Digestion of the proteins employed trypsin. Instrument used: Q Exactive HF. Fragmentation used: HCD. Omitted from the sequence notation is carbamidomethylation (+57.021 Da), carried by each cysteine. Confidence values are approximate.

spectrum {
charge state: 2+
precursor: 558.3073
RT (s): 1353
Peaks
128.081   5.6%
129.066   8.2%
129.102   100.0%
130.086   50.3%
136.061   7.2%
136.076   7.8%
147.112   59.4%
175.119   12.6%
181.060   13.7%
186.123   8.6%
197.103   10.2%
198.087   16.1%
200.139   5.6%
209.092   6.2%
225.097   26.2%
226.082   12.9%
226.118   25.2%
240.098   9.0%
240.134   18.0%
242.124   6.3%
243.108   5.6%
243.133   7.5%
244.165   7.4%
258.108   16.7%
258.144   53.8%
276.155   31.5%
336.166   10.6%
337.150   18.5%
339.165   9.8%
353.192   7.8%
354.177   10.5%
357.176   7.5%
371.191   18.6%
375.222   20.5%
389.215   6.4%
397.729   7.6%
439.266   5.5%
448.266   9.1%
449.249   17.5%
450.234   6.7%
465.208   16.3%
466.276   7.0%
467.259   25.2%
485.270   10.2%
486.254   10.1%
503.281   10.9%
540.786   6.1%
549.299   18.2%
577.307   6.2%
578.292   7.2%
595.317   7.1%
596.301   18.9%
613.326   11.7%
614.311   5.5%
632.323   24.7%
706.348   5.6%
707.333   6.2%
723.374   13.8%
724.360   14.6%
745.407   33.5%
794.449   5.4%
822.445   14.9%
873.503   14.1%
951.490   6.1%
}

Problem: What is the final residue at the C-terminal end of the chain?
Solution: K (lysine).

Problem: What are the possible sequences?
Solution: QNKLEQVEK
Confidence: near certain
Alternatives: none close

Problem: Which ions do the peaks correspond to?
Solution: {"y1-H2O": 129.102, "y1-NH3": 130.086, "y1": 147.112, "b2-H2O": 225.097, "b2-NH3": 226.082, "EQ-H2O internal": 240.098, "b2": 243.108, "LE internal": 243.133, "EQ internal": 258.108, "y2-H2O": 258.144, "y2": 276.155, "EQV-H2O internal": 339.165, "b3-H2O": 353.192, "b3-NH3": 354.177, "EQV internal": 357.176, "LEQ internal": 371.191, "y3": 375.222, "b4-H2O": 466.276, "b4-NH3": 467.259, "y4-H2O": 485.270, "y4-NH3": 486.254, "y4": 503.281, "p-H2O²⁺": 549.299, "b5-H2O": 595.317, "b5-NH3": 596.301, "b5": 613.326, "y5-H2O": 614.311, "y5": 632.323, "b6-H2O": 723.374, "b6-NH3": 724.360, "y6": 745.407, "b7-H2O": 822.445, "y7": 873.503, "b8-H2O": 951.490}

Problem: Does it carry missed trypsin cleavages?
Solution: 1, on the C-terminal side of K3.

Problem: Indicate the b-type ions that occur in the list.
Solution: b2 and b5.